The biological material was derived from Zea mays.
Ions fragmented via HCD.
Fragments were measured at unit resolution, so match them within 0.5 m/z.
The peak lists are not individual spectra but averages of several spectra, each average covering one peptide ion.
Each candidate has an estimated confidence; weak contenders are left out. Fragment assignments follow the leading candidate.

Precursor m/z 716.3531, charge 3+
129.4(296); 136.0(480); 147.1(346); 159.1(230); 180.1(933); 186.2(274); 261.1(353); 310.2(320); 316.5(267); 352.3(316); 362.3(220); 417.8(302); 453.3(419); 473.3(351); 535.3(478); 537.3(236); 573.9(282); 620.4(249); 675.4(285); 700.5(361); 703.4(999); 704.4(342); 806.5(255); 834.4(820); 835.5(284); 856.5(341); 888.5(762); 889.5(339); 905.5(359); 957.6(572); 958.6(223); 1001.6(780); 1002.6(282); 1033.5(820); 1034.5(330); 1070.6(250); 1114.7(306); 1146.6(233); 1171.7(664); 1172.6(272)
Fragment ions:
y1 147.1
y2 310.2
y3 473.3
y7 888.5
y8 1001.6
y9 1114.7
b4 535.3
b6 703.4
b6^2 352.3
b7 834.4
b7^2 417.8
b8 905.5
b8^2 453.3
b9 1033.5
b10 1146.6
b10^2 573.9
a6 675.4
a7 or y14^2 806.5
imm. Y 136.0
b6+i 704.4
b7+i 835.5
y7+i 889.5
y8+i 1002.6
b9+i 1034.5
Rank 1: RMSC[Carbamidomethyl]PAMAQLLSNTLYYK
P(correct): 99%
Alternatives: none found
Theoretical neutral mass: 2146.0373 Da
Intensity explained: 65%
Backbone bonds with an ion: 10 of 17